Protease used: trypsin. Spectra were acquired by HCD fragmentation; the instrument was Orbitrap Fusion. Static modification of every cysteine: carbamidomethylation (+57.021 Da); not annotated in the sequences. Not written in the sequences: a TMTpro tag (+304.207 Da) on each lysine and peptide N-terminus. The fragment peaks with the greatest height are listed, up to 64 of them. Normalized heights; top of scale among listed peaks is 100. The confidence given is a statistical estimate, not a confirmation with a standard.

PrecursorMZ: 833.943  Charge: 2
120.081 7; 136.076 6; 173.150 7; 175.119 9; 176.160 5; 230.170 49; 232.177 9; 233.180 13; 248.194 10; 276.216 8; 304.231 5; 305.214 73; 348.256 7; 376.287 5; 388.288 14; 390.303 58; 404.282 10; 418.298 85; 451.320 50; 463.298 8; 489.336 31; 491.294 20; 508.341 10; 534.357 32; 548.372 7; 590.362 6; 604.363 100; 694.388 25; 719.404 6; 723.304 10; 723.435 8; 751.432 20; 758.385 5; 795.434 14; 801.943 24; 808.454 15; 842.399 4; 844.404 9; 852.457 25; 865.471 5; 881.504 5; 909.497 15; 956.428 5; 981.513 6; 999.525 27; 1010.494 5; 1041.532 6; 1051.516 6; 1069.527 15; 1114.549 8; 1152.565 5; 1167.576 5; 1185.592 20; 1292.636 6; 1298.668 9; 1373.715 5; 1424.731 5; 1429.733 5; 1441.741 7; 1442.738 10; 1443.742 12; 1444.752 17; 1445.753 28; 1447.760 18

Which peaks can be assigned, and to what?
120.081: imm. F, 305.214: cleaved tag, 390.303: a1, 418.298: b1, 451.320: y1, 489.336: b2, 534.357: y2-CH4SO, 604.363: b3, 694.388: y3-CH4SO, 723.435: a4, 751.432: b4, 758.385: y3, 795.434: y4-CH4SO, 801.943: prec-CH4SO++, 808.454: b5, 842.399: y4-NH3, 852.457: y5-CH4SO, 881.504: a6, 909.497: b6, 999.525: y6-CH4SO, 1041.532: a7, 1051.516: b7-H2O, 1069.527: b7, 1114.549: y7-CH4SO, 1152.565: b8-CH4SO, 1185.592: y8-CH4SO

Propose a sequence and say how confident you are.
LADFGTCM[Oxidation]K (high, 99%)